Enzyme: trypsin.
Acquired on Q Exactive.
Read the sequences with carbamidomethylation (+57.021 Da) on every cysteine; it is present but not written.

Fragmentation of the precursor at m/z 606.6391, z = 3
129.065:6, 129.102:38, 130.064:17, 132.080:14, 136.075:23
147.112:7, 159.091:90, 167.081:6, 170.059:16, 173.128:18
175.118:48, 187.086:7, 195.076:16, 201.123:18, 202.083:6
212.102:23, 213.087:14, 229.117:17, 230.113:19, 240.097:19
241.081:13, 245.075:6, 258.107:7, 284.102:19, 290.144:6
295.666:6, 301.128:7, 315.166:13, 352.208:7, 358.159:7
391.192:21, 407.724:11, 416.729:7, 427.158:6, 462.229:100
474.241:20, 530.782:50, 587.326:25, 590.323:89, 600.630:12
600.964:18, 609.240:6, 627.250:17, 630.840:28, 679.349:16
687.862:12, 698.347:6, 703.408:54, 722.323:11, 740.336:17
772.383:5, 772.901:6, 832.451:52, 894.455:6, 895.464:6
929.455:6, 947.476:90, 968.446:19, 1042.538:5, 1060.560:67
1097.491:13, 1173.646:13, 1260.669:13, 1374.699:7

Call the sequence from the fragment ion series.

Given a precursor m/z of 606.6391 and a charge of 3+, the neutral mass equals 1816.895 Da.

y ions in order from the C-terminus, measured from water plus a proton (19.018):
y1 175.118: +156.100 = R
y2 290.144: +115.026 = D
y3 391.192: +101.048 = T
y4 462.229: +71.037 = A
y5 590.323: +128.094 = K
y6 703.408: +113.085 = L/I
y7 832.451: +129.043 = E
y8 947.476: +115.025 = D
y9 1060.560: +113.084 = L/I
y10 1173.646: +113.086 = L/I
y11 1260.669: +87.023 = S
Remainder from the last y ion to MH+: 557.23 = an unread stretch

Combined: {557.23}SLLDELKATDR. These steps give only the mass of each gap. L stands for leucine or isoleucine, which have the same mass.

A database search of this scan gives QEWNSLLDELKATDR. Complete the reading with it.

557.23 Da is QEWN, whose residues add up to 557.223.
Total: 1816.896 Da calculated, 1816.895 Da from the precursor.

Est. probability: 0.99
What each peak is:
159.091: imm W
173.128: internal-SL-CO
175.118: y1
201.123: internal-SL
202.083: internal-NS
229.117: internal-LD
230.113: a2
240.097: b2-H2O
241.081: b2-NH3
245.075: internal-DE
258.107: b2
290.144: y2
295.666: y5^2+
301.128: internal-WN
315.166: internal-NSL
352.208: y6^2+
358.159: internal-LDE
391.192: y3
407.724: y7-H2O^2+
416.729: y7^2+
427.158: b3-NH3
462.229: y4
474.241: y8^2+
530.782: y9^2+
587.326: y10^2+
590.323: y5
600.630: parent-H2O^3+
600.964: parent-NH3^3+
627.250: b5-H2O
630.840: y11^2+
679.349: y12-NH3^2+
687.862: y12^2+
703.408: y6
740.336: b6-H2O
772.383: y13-NH3^2+
832.451: y7
947.476: y8
968.446: b8-H2O
1042.538: y9-H2O
1060.560: y9
1097.491: b9-H2O
1173.646: y10
1260.669: y11